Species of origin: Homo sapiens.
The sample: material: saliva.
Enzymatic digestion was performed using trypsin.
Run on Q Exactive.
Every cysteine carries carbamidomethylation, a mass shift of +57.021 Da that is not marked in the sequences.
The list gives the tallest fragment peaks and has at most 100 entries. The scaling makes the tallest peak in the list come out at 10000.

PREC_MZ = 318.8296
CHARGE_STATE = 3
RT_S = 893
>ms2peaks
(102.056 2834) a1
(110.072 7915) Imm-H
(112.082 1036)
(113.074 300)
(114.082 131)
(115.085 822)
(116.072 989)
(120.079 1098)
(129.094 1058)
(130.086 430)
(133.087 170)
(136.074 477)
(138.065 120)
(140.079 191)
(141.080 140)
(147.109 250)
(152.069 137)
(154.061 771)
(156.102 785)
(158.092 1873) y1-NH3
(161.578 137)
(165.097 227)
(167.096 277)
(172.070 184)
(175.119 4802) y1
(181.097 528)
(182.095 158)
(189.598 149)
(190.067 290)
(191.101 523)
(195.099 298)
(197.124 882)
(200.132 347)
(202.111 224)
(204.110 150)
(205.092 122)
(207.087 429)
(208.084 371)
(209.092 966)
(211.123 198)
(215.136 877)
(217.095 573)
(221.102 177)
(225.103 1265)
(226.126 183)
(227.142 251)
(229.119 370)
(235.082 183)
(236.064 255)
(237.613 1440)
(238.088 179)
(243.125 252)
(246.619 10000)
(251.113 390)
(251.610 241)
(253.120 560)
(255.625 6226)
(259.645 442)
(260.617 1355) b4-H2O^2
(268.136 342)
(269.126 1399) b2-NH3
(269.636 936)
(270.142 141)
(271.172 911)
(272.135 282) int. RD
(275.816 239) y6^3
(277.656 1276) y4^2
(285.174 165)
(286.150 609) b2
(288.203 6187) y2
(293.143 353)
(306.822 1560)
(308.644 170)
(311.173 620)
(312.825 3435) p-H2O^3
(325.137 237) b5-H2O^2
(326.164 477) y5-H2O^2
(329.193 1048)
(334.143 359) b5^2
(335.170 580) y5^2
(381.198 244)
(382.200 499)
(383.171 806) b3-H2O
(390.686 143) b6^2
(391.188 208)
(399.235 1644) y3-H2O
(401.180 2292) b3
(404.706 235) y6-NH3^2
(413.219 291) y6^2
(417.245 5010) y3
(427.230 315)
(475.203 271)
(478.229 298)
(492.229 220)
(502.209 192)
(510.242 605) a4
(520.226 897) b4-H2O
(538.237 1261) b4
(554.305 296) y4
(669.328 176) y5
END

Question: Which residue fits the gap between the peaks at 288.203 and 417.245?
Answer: Observed 129.042, residue mass 129.043, matched to glutamate (E).

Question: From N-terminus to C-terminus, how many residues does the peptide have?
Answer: Residue count: 7.

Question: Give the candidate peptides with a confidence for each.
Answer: ERDHELR
ID confidence: 0.99